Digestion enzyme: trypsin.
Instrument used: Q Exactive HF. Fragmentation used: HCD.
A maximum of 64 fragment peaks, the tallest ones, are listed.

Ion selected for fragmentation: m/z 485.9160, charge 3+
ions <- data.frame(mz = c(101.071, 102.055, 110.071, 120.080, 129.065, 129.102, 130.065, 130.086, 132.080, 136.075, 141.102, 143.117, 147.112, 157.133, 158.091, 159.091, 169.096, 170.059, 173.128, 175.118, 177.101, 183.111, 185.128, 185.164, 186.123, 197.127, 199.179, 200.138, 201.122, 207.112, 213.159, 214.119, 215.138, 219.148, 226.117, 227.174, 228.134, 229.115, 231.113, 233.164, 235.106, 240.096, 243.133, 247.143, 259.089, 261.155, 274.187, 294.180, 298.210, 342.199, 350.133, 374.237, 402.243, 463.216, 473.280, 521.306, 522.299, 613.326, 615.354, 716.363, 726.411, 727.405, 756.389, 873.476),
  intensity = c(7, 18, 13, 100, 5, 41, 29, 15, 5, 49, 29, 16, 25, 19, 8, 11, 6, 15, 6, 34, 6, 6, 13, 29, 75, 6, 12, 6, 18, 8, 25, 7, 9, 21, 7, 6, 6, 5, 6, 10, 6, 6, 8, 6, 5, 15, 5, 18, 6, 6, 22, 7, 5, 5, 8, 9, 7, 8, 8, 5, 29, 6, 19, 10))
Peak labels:
102.055: Imm-E
120.080: Imm-F
129.102: y1-H2O
130.086: y1-NH3
136.075: Imm-Y
147.112: y1
185.164: a2
213.159: b2
261.155: y2
342.199: b3
374.237: y3
521.306: y4
Hits:
#1 VLEEVSDYFLNK (prob. 99%)
Calculated mass: 1454.7293 Da | Precursor error: -2.2 ppm | Share of listed intensity explained: 35% | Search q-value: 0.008 | Order taken from the database: V1-L2, E4-Y8